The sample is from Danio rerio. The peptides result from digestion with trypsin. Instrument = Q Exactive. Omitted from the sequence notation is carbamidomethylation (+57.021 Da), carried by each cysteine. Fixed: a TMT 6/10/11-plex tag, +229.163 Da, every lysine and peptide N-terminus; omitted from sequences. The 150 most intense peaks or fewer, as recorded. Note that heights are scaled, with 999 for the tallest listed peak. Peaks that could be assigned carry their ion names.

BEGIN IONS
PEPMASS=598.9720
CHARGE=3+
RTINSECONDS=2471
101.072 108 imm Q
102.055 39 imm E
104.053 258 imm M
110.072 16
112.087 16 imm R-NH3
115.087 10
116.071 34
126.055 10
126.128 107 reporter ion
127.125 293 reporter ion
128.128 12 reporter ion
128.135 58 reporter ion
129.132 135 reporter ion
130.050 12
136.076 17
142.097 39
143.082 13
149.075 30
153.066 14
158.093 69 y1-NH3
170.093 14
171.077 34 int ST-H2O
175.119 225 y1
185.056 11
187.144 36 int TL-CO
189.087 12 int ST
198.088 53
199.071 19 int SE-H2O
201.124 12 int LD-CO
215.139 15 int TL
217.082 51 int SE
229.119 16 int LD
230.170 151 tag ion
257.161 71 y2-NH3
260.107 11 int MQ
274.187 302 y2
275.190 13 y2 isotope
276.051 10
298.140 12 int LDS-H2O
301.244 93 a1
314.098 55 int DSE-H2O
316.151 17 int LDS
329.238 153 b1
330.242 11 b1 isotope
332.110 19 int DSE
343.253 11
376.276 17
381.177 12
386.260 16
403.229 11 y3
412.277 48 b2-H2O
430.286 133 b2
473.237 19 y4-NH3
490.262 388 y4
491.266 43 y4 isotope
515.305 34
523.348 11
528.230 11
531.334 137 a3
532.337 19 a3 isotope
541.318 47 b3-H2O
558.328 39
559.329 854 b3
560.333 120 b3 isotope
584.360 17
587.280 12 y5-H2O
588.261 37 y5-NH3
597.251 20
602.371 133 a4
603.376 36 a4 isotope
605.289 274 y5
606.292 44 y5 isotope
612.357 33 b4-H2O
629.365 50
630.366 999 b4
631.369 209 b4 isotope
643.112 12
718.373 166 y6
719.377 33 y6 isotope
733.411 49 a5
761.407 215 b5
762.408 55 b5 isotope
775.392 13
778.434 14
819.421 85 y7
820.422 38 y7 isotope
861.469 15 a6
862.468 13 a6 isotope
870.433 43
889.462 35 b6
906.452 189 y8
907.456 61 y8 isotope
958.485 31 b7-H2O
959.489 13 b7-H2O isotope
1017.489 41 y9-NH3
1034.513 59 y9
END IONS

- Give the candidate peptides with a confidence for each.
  {"VTEAMQSTLDSEVR": 0.99}

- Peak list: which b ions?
  b1, b2, b3, b4, b5 and b6.

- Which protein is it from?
  Myosin heavy chain 4 (myhc4, A2BGX6), residues 1595 to 1608; the same sequence is also encoded elsewhere (other genes: 2).

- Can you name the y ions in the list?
  y1, y2, y3, y4, y5, y6, y7, y8 and y9.